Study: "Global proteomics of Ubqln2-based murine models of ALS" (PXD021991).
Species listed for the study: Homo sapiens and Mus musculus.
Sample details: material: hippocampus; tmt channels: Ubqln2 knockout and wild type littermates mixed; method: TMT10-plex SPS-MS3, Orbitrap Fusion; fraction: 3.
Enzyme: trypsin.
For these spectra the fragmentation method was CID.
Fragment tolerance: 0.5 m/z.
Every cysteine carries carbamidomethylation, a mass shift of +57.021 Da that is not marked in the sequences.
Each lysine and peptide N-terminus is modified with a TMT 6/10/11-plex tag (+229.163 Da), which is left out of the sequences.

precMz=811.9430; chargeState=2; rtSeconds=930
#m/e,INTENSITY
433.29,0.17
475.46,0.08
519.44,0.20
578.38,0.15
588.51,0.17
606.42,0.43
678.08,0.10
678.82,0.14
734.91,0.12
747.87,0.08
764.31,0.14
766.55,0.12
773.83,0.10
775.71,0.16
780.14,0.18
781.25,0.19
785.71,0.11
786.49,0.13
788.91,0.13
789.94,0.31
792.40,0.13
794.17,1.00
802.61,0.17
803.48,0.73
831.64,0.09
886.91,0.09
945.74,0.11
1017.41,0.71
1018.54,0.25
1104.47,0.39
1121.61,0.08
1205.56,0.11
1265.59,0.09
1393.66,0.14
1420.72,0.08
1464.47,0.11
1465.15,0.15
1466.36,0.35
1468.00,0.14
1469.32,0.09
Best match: TSTSPQNSGTGK 99%
Modified residues: only the fixed ones | Calculated monoisotopic mass: 1621.8677 Da | Precursor mass error: +2.3 ppm | Measured neutral mass: 1621.871 Da | Residues the ladder does not order: T1-S2, P5-Q6, N7-T10, G11-K12
Assignments:
433.29 y(2)
519.44 b(3)
578.38 a(4)
588.51 b(4)-18
606.42 b(4)
792.40 y(6)
831.64 b(6)
1017.41 y(8)
1018.54 y(8) isotope
1104.47 y(9)
1205.56 y(10)